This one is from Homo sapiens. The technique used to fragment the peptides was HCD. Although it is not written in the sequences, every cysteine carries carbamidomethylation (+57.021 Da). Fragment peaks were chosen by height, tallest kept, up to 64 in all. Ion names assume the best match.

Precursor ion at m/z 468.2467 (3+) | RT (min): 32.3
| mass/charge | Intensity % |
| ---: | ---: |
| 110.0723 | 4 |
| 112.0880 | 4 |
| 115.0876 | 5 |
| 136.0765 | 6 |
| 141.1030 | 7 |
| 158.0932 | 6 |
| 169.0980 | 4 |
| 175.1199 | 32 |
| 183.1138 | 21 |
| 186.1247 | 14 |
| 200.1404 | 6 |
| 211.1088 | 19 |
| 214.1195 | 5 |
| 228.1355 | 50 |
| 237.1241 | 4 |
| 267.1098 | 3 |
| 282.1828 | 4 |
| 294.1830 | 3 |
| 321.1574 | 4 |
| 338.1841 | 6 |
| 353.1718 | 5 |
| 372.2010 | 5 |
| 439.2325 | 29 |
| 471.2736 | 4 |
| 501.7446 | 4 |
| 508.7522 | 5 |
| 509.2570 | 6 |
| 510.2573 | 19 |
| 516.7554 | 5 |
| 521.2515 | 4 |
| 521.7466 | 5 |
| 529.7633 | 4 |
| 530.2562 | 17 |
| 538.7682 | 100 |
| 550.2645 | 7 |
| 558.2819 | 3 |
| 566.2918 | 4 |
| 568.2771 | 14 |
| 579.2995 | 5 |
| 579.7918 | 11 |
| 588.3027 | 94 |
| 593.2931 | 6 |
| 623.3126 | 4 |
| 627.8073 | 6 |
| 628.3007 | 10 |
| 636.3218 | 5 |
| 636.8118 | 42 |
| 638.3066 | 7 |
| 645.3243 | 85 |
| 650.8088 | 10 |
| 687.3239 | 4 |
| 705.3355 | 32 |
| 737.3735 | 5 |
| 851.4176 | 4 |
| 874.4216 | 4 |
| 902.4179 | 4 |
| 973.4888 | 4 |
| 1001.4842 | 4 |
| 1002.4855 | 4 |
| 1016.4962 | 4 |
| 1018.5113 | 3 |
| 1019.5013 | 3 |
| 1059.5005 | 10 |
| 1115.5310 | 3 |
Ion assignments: 175.1199 = y1, 338.1841 = y2, 439.2325 = y3, 568.2771 = y4, 705.3355 = y5, 353.1718 = y5^2+, 1019.5013 = y8, 510.2573 = y8^2+, 538.7682 = y9^2+, 588.3027 = y10^2+, 645.3243 = y11^2+, 228.1355 = b2, 158.0932 = y1-NH3, 321.1574 = y2-NH3, 550.2645 = y4-H2O, 687.3239 = y5-H2O, 1002.4855 = y8-NH3, 501.7446 = y8-NH3^2+, 1059.5005 = y9-NH3, 529.7633 = y9-H2O^2+, 530.2562 = y9-NH3^2+, 579.2995 = y10-H2O^2+, 579.7918 = y10-NH3^2+, 636.3218 = y11-H2O^2+, 636.8118 = y11-NH3^2+, 211.1088 = b2-NH3, 200.1404 = a2, 186.1247 = internal NV-CO, 214.1195 = internal NV, 267.1098 = internal HE, 372.2010 = internal GGTR, 110.0723 = imm H, 112.0880 = imm R-NH3, 136.0765 = imm Y
Proposed sequence: LNVGGTRHETYR (0.50); or INVGGTRHETYR (0.50)
The sequence fits with Ile and with Leu.
Precursor neutral mass: 1401.718 Da